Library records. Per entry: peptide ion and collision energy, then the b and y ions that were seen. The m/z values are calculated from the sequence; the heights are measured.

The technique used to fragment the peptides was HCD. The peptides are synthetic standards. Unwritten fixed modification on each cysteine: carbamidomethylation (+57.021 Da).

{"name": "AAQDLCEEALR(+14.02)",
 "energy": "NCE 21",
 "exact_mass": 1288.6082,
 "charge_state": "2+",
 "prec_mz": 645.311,
 "msms": [[143.08,9,"b2"],[189.13,20,"y1"],[271.14,19,"b3"],[302.22,9,"y2"],[373.26,15,"y3"],[386.17,24,"b4"],[396.19,2,"y6^2+"],[499.25,40,"b5"],[502.30,12,"y4"],[574.27,100,"y9^2+"],[609.79,22,"y10^2+"],[631.34,28,"y5"],[659.28,10,"b6"],[788.32,4,"b7"],[791.37,86,"y6"],[904.46,27,"y7"],[917.37,3,"b8"],[988.40,7,"b9"],[1019.48,59,"y8"],[1101.49,8,"b10"],[1147.54,8,"y9"]]}

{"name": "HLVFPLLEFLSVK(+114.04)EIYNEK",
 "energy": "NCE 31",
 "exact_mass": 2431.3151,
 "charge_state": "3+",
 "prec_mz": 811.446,
 "msms": [[251.15,70,"b2"],[350.22,23,"b3"],[390.20,48,"y3"],[410.76,34,"b7^2+"],[475.28,35,"b8^2+"],[497.29,34,"b4"],[519.27,13,"y7^2+"],[548.81,18,"b9^2+"],[553.26,44,"y4"],[568.80,18,"y8^2+"],[666.35,14,"y5"],[707.42,61,"b6"],[795.39,42,"y6"],[820.51,23,"b7"],[949.55,100,"b8"],[968.52,41,"y15^2+"],[1037.53,79,"y7"],[1042.06,24,"y16^2+"],[1091.59,15,"y17^2+"],[1096.62,69,"b9"],[1136.59,36,"y8"],[1209.70,21,"b10"],[1223.63,83,"y9"],[1296.74,15,"b11"],[1336.71,17,"y10"]]}

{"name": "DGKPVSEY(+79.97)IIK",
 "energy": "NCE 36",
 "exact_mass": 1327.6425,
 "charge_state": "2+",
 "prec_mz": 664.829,
 "msms": [[147.11,33,"y1"],[173.06,2,"b2"],[260.20,18,"y2"],[301.15,13,"b3"],[373.28,8,"y3"],[398.20,8,"b4"],[478.69,1,"b8^2+"],[497.27,10,"b5"],[514.76,14,"y8^2+"],[578.80,3,"y9^2+"],[584.30,3,"b6"],[616.31,25,"y4"],[713.35,5,"b7"],[745.35,9,"y5"],[832.39,56,"y6"],[931.45,17,"y7"],[956.38,10,"b8"],[1028.51,100,"y8"],[1069.46,5,"b9"]]}

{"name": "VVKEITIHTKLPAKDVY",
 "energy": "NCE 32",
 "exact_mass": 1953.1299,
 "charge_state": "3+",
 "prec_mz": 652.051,
 "msms": [[182.08,100,"y1"],[199.14,37,"b2"],[281.15,18,"y2"],[327.24,7,"b3"],[346.68,5,"y6^2+"],[456.28,18,"b4"],[460.78,10,"b8^2+"],[467.27,7,"y8^2+"],[517.80,4,"y9^2+"],[524.27,14,"y4"],[569.37,5,"b5"],[575.35,14,"b10^2+"],[595.31,24,"y5"],[631.90,5,"b11^2+"],[670.41,4,"b6"],[692.36,74,"y6"],[715.94,6,"b13^2+"],[749.94,18,"y13^2+"],[779.99,12,"b14^2+"],[805.45,38,"y7"],[814.46,40,"y14^2+"],[837.50,13,"b15^2+"],[878.50,64,"y15^2+"],[933.54,14,"y8"],[1034.59,16,"y9"],[1171.65,11,"y10"]]}

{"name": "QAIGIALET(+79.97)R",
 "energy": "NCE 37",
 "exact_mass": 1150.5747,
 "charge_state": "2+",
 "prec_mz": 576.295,
 "msms": [[175.12,100,"y1"],[200.10,100,"b2"],[313.19,48,"b3"],[598.26,24,"y4"],[669.30,74,"y5"],[839.40,67,"y7"]]}

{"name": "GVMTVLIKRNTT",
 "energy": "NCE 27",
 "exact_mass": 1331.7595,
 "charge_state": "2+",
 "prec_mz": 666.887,
 "msms": [[120.07,50,"y1"],[157.10,8,"b2"],[221.11,75,"y2"],[288.14,14,"b3"],[335.16,3,"y3"],[389.19,25,"b4"],[423.26,6,"y7^2+"],[472.80,17,"y8^2+"],[488.25,19,"b5"],[491.26,31,"y4"],[523.32,44,"y9^2+"],[588.84,67,"y10^2+"],[601.34,11,"b6"],[619.35,42,"y5"],[638.38,8,"y11^2+"],[714.42,14,"b7"],[732.44,47,"y6"],[845.52,100,"y7"],[944.59,31,"y8"],[1045.64,33,"y9"],[1176.68,14,"y10"]]}